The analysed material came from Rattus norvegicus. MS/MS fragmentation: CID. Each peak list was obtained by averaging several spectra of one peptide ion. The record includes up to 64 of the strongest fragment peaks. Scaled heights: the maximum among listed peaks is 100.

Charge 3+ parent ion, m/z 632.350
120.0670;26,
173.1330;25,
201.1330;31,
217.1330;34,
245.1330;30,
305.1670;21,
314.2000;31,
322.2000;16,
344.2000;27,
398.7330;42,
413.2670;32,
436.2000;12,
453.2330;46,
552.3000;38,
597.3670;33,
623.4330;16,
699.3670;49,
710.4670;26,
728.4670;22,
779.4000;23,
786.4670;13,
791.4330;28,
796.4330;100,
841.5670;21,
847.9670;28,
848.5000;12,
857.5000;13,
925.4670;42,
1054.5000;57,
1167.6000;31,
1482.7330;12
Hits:
* SLIVTTLLEEPFVMFR	almost certain, 99%
Mods: none
Formula: C89H143N19O24S
Calculated monoisotopic mass: 1894.0274 Da
Explained intensity: 84%
Protein match: Glutamate receptor ionotropic, kainate 3 (Grik3, P42264)
Fragment assignments: 173.1330: a2; 217.1330: PF-CO internal; 245.1330: PF internal; 305.1670: y2-NH3; 314.2000: b3; 322.2000: y2; 344.2000: PFV internal; 413.2670: b4; 436.2000: y3-NH3; 453.2330: y3; 552.3000: y4; 597.3670: b6-H2O; 699.3670: y5; 710.4670: b7-H2O; 728.4670: b7; 779.4000: y6-NH3; 791.4330: y13^2; 796.4330: y6; 841.5670: b8; 847.9670: y14^2; 925.4670: y7; 1054.5000: y8; 1167.6000: y9; 1482.7330: y12